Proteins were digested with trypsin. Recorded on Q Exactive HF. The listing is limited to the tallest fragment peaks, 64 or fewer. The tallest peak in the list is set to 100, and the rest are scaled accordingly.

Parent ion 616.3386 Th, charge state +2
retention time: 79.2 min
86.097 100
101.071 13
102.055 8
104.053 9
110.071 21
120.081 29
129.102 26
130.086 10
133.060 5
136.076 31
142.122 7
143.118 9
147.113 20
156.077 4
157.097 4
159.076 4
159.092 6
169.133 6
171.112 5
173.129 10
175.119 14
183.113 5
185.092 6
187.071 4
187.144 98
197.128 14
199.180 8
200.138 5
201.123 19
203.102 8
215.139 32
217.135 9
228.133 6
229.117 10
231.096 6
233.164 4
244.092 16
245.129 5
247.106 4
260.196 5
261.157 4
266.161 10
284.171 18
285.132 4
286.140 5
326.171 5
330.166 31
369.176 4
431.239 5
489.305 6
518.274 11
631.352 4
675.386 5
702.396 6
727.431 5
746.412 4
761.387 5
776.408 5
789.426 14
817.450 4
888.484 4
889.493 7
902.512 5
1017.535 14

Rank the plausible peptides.
1. TLDISAISFHK: 99%

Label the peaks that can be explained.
[(147.113, "y1"), (284.171, "y2"), (431.239, "y3"), (518.274, "y4"), (631.352, "y5"), (702.396, "y6"), (789.426, "y7"), (902.512, "y8"), (1017.535, "y9"), (215.139, "b2"), (330.166, "b3"), (129.102, "y1-H2O"), (130.086, "y1-NH3"), (266.161, "y2-H2O"), (197.128, "b2-H2O"), (187.144, "a2"), (159.076, "internal SA"), (173.129, "internal IS-CO"), (183.113, "internal IS-H2O"), (201.123, "internal IS"), (229.117, "internal LD"), (285.132, "internal FH"), (86.097, "immonium L/I"), (110.071, "immonium H"), (120.081, "immonium F")]

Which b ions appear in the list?
b2 and b3.

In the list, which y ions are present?
y1, y2, y3, y4, y5, y6, y7, y8 and y9.

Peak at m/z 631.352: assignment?
What appears at m/z 631.352 is y5, namely the last 5 residues (ISFHK), charge 1+.